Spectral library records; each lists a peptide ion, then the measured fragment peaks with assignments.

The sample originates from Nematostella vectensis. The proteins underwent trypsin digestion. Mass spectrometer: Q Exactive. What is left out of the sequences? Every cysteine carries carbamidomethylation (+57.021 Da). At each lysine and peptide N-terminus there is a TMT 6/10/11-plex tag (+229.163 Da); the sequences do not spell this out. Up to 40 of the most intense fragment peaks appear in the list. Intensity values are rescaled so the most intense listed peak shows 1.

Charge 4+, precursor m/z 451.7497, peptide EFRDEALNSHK
  102.055: 0.041 imm. E
  110.071: 1.000 imm. H
  111.055: 0.040
  112.087: 0.037 imm. R-NH3
  120.080: 0.041 imm. F
  156.076: 0.061
  175.118: 0.098
  179.092: 0.039
  197.102: 0.040 internal SH-CO
  225.097: 0.055 internal SH
  230.169: 0.444 tag ion
  331.217: 0.054 a1
  359.211: 0.110 b1
  376.274: 0.812 y1
  386.259: 0.055
  400.274: 0.056
  513.333: 0.497 y2
  582.353: 0.080 y3-H2O
  600.362: 0.144 y3
  680.391: 0.048
  714.407: 0.043 y4
  760.380: 0.039 b4-NH3
  777.406: 0.126 b4
  889.422: 0.038 b5-NH3
  906.448: 0.215 b5
  949.490: 0.077 a6
  977.485: 0.252 b6
  1062.574: 0.184 a7
  1090.569: 0.188 b7
  1107.595: 0.066
  1176.616: 0.090 a8
  1204.611: 0.363 b8
  1263.647: 0.196 a9
  1273.632: 0.102 b9-H2O
  1291.642: 0.108 b9
  1365.670: 0.036
  1383.683: 0.071
  1400.707: 0.046
  1646.843: 0.053
  1755.900: 0.069
Confidence in the match: 0.99

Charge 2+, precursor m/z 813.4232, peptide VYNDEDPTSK
  115.119: 0.035
  140.047: 0.113
  158.136: 0.032
  168.065: 0.036
  176.159: 0.127
  188.159: 0.057
  230.169: 0.857 tag ion
  273.211: 0.037
  301.206: 0.086
  301.242: 0.230 a1
  307.104: 0.033
  329.237: 0.336 b1
  376.274: 0.158 y1
  429.264: 0.101
  463.306: 0.126 y2
  492.300: 0.119 b2
  504.278: 0.055
  533.312: 0.036
  560.305: 0.047
  561.308: 0.097
  564.354: 0.039 y3
  606.342: 0.071 b3
  632.343: 0.071
  643.394: 0.039 y4-H2O
  661.406: 1.000 y4
  721.369: 0.245 b4
  776.434: 0.048 y5
  850.411: 0.083 b5
  893.452: 0.037
  905.475: 0.101 y6
  965.437: 0.689 b6
  1020.500: 0.048 y7
  1134.543: 0.061 y8
  1134.573: 0.065
  1297.608: 0.124 y9
  1396.669: 0.040
  1450.690: 0.056
  1467.711: 0.104
  1468.708: 0.297
  1607.828: 0.096
Confidence in the match: 0.99